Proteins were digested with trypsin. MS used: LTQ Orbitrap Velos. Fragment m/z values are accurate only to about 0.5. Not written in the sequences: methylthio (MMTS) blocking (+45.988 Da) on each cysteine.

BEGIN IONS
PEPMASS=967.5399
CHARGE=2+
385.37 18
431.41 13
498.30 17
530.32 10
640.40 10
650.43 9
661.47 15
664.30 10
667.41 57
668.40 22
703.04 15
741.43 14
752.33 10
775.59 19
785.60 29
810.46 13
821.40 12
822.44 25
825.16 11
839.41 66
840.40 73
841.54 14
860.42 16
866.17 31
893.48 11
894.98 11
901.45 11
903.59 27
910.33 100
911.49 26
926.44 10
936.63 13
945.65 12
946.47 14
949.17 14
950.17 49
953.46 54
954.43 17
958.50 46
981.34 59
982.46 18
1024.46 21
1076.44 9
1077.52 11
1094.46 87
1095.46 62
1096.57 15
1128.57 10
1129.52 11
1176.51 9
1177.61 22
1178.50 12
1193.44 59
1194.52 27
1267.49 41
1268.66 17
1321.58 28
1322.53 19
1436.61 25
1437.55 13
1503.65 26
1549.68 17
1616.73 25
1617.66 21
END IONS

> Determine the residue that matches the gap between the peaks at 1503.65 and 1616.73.
Observed difference: 113.08. Matching residue: leucine or isoleucine (L/I). Residue mass: 113.08.

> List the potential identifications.
#1 DVAVIDKVIAAGDHVINGK (0.99)

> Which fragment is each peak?
530.32 → y5
661.47 → y13^2
667.41 → y6
668.40 → y6 iso1
752.33 → b15^2
839.41 → y8
840.40 → b8
841.54 → b8 iso1
860.42 → y17^2
866.17 → b17^2
910.33 → y9
911.49 → y9 iso1
953.46 → b9
954.43 → b9 iso1
958.50 → p-H2O^2
981.34 → y10
982.46 → y10 iso1
1024.46 → b10
1076.44 → y11-H2O
1077.52 → b11-H2O
1094.46 → y11
1176.51 → y12-NH3
1193.44 → y12
1194.52 → y12 iso1
1267.49 → b13
1268.66 → b13 iso1
1321.58 → y13
1322.53 → y13 iso1
1436.61 → y14
1437.55 → y14 iso1
1503.65 → b15
1549.68 → y15
1616.73 → b16
1617.66 → b16 iso1

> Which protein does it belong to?
RRM domain-containing protein (BEMITA_LOCUS4238, A0A9P0A3G1), residues 92 to 110.